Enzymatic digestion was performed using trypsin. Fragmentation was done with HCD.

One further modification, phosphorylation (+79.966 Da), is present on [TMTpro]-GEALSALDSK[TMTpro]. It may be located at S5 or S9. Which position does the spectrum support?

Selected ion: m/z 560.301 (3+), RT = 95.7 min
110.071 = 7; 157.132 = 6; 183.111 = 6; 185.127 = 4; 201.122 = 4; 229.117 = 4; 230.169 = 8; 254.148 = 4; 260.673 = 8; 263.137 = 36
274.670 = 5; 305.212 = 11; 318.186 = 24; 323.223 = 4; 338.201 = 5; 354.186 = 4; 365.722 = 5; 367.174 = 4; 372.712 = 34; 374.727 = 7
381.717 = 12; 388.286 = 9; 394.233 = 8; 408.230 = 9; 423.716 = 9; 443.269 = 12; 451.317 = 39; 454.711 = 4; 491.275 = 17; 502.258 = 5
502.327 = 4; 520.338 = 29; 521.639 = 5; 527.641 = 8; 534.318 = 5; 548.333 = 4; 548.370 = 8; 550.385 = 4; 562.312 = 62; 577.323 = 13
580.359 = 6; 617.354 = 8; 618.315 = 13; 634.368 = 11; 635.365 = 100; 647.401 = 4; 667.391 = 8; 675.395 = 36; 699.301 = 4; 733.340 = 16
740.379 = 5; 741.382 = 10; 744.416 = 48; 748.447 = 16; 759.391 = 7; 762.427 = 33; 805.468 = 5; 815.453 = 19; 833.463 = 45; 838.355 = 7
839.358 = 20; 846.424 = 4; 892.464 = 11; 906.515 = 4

The modification sits at S9, so the peptide is [TMTpro]-GEALSALDS[Phospho]K[TMTpro]. The observation of y3 at 733.340, b5 at 762.427 and b6 at 833.463 is consistent with S9 and inconsistent with S5.

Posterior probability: 0.99
Fragment ions: 451.32 (y1), 618.32 (y2), 733.34 (y3), 367.17 (y3²⁺), 846.42 (y4), 423.72 (y4²⁺), 491.28 (b2), 562.31 (b3), 675.40 (b4), 762.43 (b5), 833.46 (b6), 520.34 (y2-H3PO4), 260.67 (y2-H3PO4²⁺), 635.37 (y3-H3PO4), 318.19 (y3-H3PO4²⁺), 748.45 (y4-H3PO4), 374.73 (y4-H3PO4²⁺), 906.52 (y6-H3PO4), 744.42 (b5-H2O), 815.45 (b6-H2O), 534.32 (a3), 647.40 (a4), 805.47 (a6), 527.64 (precursor-H3PO4³⁺), 157.13 (int. AL-CO), 183.11 (int. LS-H2O), 185.13 (int. AL), 201.12 (int. LS), 229.12 (int. LD), 305.21 (intact tag)